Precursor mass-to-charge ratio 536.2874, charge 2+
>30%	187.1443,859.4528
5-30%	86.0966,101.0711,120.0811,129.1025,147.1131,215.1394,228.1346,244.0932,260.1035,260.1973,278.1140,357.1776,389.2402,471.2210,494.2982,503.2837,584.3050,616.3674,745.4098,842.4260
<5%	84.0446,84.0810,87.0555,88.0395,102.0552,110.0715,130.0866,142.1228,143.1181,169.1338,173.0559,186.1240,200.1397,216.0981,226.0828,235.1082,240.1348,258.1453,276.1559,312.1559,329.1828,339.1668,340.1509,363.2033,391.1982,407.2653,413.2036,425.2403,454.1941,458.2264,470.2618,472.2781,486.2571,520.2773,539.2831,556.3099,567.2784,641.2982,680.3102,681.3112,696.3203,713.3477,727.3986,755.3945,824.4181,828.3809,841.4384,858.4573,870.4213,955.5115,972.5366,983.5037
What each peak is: y1 at 147.1131; y4 at 503.2837; y5 at 616.3674; y7 at 859.4528; y8 at 972.5366; y1-H2O at 129.1025; y1-NH3 at 130.0866; y4-NH3 at 486.2571; y7-H2O at 841.4384; y7-NH3 at 842.4260; y8-NH3 at 955.5115; internal IEN-H2O at 339.1668; internal IEN at 357.1776; internal IENI at 470.2618; imm. E-H2O at 84.0446; imm. K-NH3 at 84.0810; imm. L/I at 86.0966; imm. N at 87.0555; imm. E at 102.0552
Possible peptides:
* [Acetyl]-GIENIIENK - leaning, 70%
* [Acetyl]-GIENIINEK - doubtful, 15%
* [Acetyl]-GINEIIENK - doubtful, 10%
The peaks leave doubt about the order of one residue pair.
Observed mass: 1070.560 Da

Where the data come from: The sample originates from Borreliella burgdorferi. The sample: run type: fraction series; strain: B31-5A4; extract: total proteome, high pH reversed-phase fractionation; fraction: fraction 9.